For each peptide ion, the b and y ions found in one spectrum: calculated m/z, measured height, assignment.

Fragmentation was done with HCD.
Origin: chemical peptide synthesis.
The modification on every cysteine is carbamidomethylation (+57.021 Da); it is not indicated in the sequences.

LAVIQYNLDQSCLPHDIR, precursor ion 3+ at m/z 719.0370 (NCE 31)
```
(637.342, 999) (y5),
(185.128, 813) (b2),
(288.203, 683) (y2),
(284.197, 533) (b3),
(1240.574, 247) (y10),
(815.886, 244) (y13^2+),
(997.488, 235) (y8),
(175.119, 190) (y1),
(910.456, 185) (y7),
(750.426, 145) (y6),
(1125.547, 138) (y9),
(734.354, 132) (y12^2+),
(403.230, 103) (y3),
(620.791, 98) (y10^2+),
(1467.701, 91) (y12),
(936.457, 90) (y15^2+),
(879.915, 80) (y14^2+),
(677.333, 78) (y11^2+),
(1353.658, 74) (y11),
(540.289, 69) (y4),
(563.277, 60) (y9^2+),
(397.281, 53) (b4),
(319.174, 45) (y5^2+)
```

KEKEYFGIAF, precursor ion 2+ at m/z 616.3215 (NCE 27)
```
(995.520, 999) (b8),
(237.123, 864) (y2),
(166.086, 516) (y1),
(533.782, 407) (b9^2+),
(1066.557, 326) (b9),
(498.263, 320) (b8^2+),
(882.436, 312) (b7),
(825.414, 166) (b6),
(678.346, 109) (b5),
(1103.541, 81) (y9),
(974.498, 76) (y8),
(441.721, 62) (b7^2+),
(515.282, 49) (b4),
(386.240, 44) (b3),
(258.145, 30) (b2),
(407.229, 26) (y4),
(554.297, 25) (y5),
(350.207, 21) (y3),
(717.361, 15) (y6),
(413.211, 13) (b6^2+)
```

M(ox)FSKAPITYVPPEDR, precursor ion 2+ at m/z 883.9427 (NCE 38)
```
(1186.610, 999) (y10),
(613.294, 740) (y5),
(175.119, 524) (y1),
(295.111, 421) (b2),
(1257.647, 283) (y11),
(976.473, 198) (y8),
(290.146, 192) (y2),
(382.143, 185) (b3),
(875.426, 151) (y7),
(712.362, 143) (y6),
(581.275, 88) (b5),
(516.241, 84) (y4),
(510.238, 79) (b4)
```

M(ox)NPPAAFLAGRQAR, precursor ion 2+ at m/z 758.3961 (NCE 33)
```
(627.857, 999) (y12^2+),
(175.119, 223) (y1),
(684.878, 117) (y13^2+),
(262.086, 93) (b2),
(1157.654, 75) (y11),
(359.138, 69) (b3),
(579.331, 47) (y11^2+),
(918.527, 38) (y8),
(1060.601, 36) (y10),
(989.564, 34) (y9),
(1254.707, 31) (y12)
```

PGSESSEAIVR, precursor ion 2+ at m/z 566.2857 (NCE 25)
```
(761.415, 999) (y7),
(155.081, 748) (b2),
(1034.511, 718) (y10),
(977.490, 664) (y9),
(371.156, 572) (b4),
(674.383, 434) (y6),
(175.119, 344) (y1),
(242.114, 301) (b3),
(890.458, 290) (y8),
(587.351, 201) (y5),
(458.309, 168) (y4),
(957.452, 164) (b10),
(458.188, 132) (b5),
(274.187, 104) (y2),
(387.271, 97) (y3)
```

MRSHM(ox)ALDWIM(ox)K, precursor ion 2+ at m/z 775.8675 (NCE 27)
```
(958.423, 999) (b8),
(294.148, 790) (y2),
(593.312, 744) (y4),
(1257.587, 519) (b10),
(479.715, 476) (b8^2+),
(702.815, 473) (b11^2+),
(629.297, 413) (b10^2+),
(572.755, 390) (b9^2+),
(1144.503, 369) (b9),
(843.396, 205) (b7),
(407.232, 151) (y3),
(708.339, 133) (y5),
(147.113, 132) (y1),
(659.275, 122) (b5),
(1039.495, 119) (y8)
```

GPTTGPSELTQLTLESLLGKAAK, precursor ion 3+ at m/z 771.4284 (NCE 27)
```
(978.554, 999) (y19^2+),
(950.044, 946) (y18^2+),
(1029.078, 637) (y20^2+),
(1079.602, 289) (y21^2+),
(256.129, 227) (b3),
(155.081, 150) (b2),
(916.546, 146) (y9),
(1130.678, 135) (y11),
(414.198, 127) (b5),
(357.177, 112) (b4),
(787.504, 109) (y8),
(474.303, 95) (y5),
(793.480, 87) (y15^2+),
(587.388, 85) (y6),
(901.517, 77) (y17^2+),
(1069.516, 59) (b11),
(289.187, 54) (y3),
(736.938, 53) (y14^2+),
(840.410, 49) (b9),
(147.113, 47) (y1),
(1243.762, 43) (y12),
(565.843, 42) (y11^2+),
(515.319, 39) (y10^2+),
(394.255, 37) (y8^2+),
(1283.648, 37) (b13),
(1472.868, 31) (y14),
(218.150, 31) (y2),
(858.001, 30) (y16^2+)
```

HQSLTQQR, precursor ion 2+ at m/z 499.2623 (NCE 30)
```
(732.400, 999) (y6),
(860.458, 633) (y7),
(266.125, 415) (b2),
(175.119, 75) (y1),
(532.284, 57) (y4),
(645.368, 46) (y5),
(303.178, 45) (y2)
```